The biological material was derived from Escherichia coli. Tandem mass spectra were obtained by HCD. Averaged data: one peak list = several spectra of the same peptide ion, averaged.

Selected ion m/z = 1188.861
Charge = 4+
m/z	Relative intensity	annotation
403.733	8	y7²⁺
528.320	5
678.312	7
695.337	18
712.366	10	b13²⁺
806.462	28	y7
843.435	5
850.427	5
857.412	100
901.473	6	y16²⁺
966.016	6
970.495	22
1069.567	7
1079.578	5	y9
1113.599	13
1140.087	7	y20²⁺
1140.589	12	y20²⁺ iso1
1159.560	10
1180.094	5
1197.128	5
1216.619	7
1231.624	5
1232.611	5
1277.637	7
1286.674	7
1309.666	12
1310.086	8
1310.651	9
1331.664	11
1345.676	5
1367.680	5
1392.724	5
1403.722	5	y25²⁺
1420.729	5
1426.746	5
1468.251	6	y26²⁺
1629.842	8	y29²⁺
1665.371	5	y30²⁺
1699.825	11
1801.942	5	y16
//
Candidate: AEFETTFADLGLKAPILEALN[Deamidated]DLGYEKPSPIQAEC[Carbamidomethyl]IPHLLNGR [60%]